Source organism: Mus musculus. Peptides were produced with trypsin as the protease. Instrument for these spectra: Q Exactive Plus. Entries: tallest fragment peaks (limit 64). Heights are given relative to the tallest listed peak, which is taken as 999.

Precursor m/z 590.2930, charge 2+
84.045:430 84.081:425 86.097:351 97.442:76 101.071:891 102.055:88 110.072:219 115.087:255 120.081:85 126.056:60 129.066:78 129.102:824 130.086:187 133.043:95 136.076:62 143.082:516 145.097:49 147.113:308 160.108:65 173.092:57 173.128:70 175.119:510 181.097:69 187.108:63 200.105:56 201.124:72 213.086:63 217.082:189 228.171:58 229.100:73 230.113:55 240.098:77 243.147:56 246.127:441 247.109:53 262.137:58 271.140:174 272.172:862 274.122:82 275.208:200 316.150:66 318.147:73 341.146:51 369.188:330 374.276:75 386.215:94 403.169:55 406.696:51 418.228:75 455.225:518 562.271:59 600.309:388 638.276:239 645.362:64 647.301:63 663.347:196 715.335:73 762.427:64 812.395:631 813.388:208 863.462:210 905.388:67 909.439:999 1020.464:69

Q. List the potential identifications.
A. AAQPPDGAAEPR
Certainty: 99%

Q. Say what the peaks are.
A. y1 175.119, y2 272.172, y6 600.309, y7 715.335, y8 812.395, y8²⁺ 406.696, y9 909.439, y9²⁺ 455.225, b2 143.082, b3 271.140, y10-NH3 1020.464, a2 115.087, a3 243.147, internal-GAA 200.105, internal-PDGA 341.146, imm E-H2O 84.045, imm Q 101.071, imm E 102.055

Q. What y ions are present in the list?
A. y1, y2, y6, y7, y8 and y9.

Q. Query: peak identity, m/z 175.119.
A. The peak at m/z 175.119 is assigned to y1, which represents the last residue (R), charge 1+.